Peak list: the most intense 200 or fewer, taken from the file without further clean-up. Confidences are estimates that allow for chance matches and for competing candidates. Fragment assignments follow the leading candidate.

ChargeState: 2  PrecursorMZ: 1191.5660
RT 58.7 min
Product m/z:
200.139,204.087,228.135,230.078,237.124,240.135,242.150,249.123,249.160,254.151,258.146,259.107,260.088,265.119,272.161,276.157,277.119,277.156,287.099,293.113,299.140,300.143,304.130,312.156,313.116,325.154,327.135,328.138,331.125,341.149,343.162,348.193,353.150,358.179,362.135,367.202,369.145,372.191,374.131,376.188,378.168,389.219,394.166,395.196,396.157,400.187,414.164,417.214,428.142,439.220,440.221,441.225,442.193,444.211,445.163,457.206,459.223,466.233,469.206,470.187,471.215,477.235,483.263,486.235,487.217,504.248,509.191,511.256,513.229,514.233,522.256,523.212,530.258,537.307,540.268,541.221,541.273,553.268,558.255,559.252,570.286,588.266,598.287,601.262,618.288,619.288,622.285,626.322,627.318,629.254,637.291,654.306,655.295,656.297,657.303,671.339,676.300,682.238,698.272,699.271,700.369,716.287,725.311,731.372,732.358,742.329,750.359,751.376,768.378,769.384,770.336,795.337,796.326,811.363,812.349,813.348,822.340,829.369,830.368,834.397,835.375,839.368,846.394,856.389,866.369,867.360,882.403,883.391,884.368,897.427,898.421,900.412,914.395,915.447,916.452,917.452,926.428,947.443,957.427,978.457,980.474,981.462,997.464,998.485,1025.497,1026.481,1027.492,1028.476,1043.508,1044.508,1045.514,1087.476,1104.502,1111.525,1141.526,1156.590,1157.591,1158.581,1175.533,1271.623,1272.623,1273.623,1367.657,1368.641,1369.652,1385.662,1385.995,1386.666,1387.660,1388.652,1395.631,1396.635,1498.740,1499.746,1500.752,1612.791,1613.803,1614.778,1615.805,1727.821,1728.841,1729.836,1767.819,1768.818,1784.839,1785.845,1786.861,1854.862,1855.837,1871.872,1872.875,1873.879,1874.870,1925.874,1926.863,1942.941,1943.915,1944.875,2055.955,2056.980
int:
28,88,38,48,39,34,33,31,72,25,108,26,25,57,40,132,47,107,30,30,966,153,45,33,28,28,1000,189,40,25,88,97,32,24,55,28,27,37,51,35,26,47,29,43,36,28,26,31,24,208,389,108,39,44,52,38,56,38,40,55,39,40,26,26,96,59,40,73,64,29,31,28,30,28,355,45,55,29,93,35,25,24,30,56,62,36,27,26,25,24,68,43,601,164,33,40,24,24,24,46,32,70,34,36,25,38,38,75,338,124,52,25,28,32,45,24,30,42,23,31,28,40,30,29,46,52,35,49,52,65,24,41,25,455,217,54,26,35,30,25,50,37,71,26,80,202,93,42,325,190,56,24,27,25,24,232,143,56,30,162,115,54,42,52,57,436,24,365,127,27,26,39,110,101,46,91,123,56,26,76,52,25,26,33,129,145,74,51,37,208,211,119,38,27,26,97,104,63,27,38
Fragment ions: 200.139 internal NI-CO, 228.135 internal NI, 230.078 internal DN, 237.124 internal TY-CO, 242.150 internal IQ, 249.160 internal YL-CO, 254.151 internal LAS-H2O, 258.146 y2-H2O, 260.088 internal SGD, 265.119 internal TY, 272.161 internal LAS, 276.157 y2, 277.156 internal YL, 287.099 internal GDN, 293.113 internal YE, 299.140 a2, 300.143 a2 isotope, 327.135 b2, 328.138 b2 isotope, 331.125 internal ASGD, 343.162 internal DNI, 348.193 internal YLA, 374.131 internal SGDN, 376.188 internal FID, 389.219 internal IQF, 400.187 internal GDNI, 439.220 y3, 440.221 b3, 441.225 b3 isotope, 457.206 internal DNIN, 477.235 internal FIDT, 483.263 a4, 504.248 internal DIQF, 509.191 internal DTYE, 511.256 b4, 522.256 y4-H2O, 540.268 y4, 541.273 y4 isotope, 598.287 b5, 655.295 y5, 656.297 y5 isotope, 657.303 y5 2nd isotope, 768.378 y6, 769.384 y6 isotope, 770.336 b7, 866.369 b8-H2O, 867.360 b8-NH3, 915.447 y7, 916.452 y7 isotope, 917.452 y7 2nd isotope, 997.464 b9, 1025.497 y8-H2O, 1026.481 y8-NH3, 1027.492 y8-NH3 isotope, 1043.508 y8, 1044.508 y8 isotope, 1045.514 y8 2nd isotope, 1156.590 y9, 1157.591 y9 isotope, 1271.623 y10, 1272.623 y10 isotope, 1273.623 y10 2nd isotope, 1367.657 y11-H2O, 1368.641 y11-NH3, 1369.652 y11-NH3 isotope, 1385.662 y11, 1386.666 y11 isotope, 1387.660 y11 2nd isotope, 1388.652 y11 3rd isotope, 1498.740 y12, 1499.746 y12 isotope, 1500.752 y12 2nd isotope, 1612.791 y13, 1613.803 y13 isotope, 1727.821 b15, 1767.819 y15-NH3, 1768.818 y15-NH3 isotope, 1784.839 y15, 1785.845 y15 isotope, 1786.861 y15 2nd isotope, 1871.872 y16, 1872.875 y16 isotope, 1873.879 y16 2nd isotope, 1874.870 y16 3rd isotope, 1943.915 b17
Best hit: YYLASGDNINDIQFIDTYEK
Match probability: 99%
Also possible: nothing close
Mods: none; Molecular formula: C108H156N24O37; Calculated monoisotopic mass: 2381.1063 Da; Mass error: +4.7 ppm; Share of listed intensity explained: 73%; From protein: Arylphorin (LOC113516268, Q24995); Position in protein: 320-339; Organism: Galleria mellonella; Measured neutral mass: 2381.117 Da; Peptide ends: one end was not made by the enzyme; Stretches of unproven order: G6-D7, E19-K20

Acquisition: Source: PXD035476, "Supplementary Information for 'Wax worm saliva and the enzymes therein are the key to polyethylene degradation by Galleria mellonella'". The sample was obtained from Galleria mellonella. Conditions of this sample: material: saliva; time: larva; medium: beeswax. Peptides were generated by digestion with trypsin. MS/MS acquired on Q Exactive HF.